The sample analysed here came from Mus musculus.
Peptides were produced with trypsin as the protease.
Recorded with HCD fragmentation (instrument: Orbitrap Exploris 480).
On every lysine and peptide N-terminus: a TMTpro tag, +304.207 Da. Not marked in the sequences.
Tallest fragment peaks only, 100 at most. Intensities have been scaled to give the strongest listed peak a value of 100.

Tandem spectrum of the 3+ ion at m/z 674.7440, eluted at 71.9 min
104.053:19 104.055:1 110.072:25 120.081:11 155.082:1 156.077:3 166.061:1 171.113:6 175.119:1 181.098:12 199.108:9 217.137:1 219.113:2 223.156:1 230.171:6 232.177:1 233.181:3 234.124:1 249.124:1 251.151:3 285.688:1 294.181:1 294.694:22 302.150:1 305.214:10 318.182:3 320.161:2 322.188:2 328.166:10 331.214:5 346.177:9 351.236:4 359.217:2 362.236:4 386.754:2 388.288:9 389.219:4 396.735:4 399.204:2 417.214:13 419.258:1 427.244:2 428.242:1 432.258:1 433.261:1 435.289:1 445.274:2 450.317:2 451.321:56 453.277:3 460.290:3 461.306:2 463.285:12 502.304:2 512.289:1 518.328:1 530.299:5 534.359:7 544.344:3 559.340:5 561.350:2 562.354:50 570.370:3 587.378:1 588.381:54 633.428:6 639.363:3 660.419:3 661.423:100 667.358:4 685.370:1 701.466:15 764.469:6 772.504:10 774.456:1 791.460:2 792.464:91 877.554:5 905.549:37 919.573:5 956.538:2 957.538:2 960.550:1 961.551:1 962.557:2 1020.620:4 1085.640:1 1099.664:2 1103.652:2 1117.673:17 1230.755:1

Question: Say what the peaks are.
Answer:
y1	451.321
y2	588.381
y2++	294.694
y3	701.466
y3++	351.236
y4	772.504
y4++	386.754
y5	919.573
y5++	460.290
y6	1020.620
y7	1117.673
y7++	559.340
y8	1230.755
b1	362.236
b2	463.285
b3	562.354
b4	661.423
b5	792.464
b6	905.549
b8	1103.652
y2-H2O	570.370
y6-NH3++	502.304
y7-H2O	1099.664
b2-H2O	445.274
b3-H2O	544.344
b5-H2O	774.456
b8-H2O	1085.640
a2	435.289
a3	534.359
a4	633.428
a5	764.469
a6	877.554
internal PT-CO	171.113
internal PT-H2O	181.098
internal PT	199.108
internal FA	219.113
internal LH-CO	223.156
internal TF	249.124
internal LH	251.151
internal TFA-H2O	302.150
internal TFA	320.161
internal ALH	322.188
internal PTF-H2O	328.166
internal PTF	346.177
internal PTFA	417.214
internal PTFAL	530.299
internal PTFALH	667.358
imm. M	104.053
imm. H	110.072
imm. F	120.081
intact tag	305.214

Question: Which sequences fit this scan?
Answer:
#1 GTVVMIPTFALHK (99%)

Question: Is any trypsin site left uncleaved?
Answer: Missed cleavages: none.

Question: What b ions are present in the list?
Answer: b1, b2, b3, b4, b5, b6 and b8.